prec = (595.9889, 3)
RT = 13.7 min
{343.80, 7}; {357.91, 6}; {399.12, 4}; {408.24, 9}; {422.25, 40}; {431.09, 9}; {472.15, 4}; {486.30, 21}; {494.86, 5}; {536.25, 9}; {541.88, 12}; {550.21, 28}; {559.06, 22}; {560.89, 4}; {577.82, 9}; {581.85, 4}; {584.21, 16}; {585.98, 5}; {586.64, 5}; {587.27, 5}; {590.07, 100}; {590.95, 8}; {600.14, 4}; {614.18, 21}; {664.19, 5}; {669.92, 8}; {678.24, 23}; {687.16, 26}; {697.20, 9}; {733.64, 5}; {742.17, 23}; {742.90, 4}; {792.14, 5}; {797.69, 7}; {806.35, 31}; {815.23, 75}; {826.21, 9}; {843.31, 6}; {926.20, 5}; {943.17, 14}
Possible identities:
- [TMT6plex]-RQSLEQQQQQQR, 0.99
Molecular formula: C69[13C]4H125N26[15N]O25; Error: +0.2 ppm; Cleavages seen: 7 of 11; Order not shown by the fragments: R1-E5
Assigned peaks: y6^2 = 408.24; b5^2 = 422.25; y3 = 431.09; y7^2 = 472.15; b6^2 = 486.30; b7^2 = 550.21; y4 = 559.06; b3-NH3 or y9-H2O^2 = 584.21; p-H2O^3 = 590.07; b8^2 = 614.18; b9^2 = 678.24; y5 = 687.16; b4-NH3 = 697.20; b10^2 = 742.17; b11^2 = 806.35; y6 = 815.23; b5-NH3 = 826.21; b5 = 843.31; y7 = 943.17

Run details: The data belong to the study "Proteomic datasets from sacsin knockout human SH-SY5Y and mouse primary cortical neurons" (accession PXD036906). Sample from Mus musculus. The protein sample was treated with trypsin for digestion. Precursors were fragmented using CID. Fragment m/z values are accurate only to about 0.5.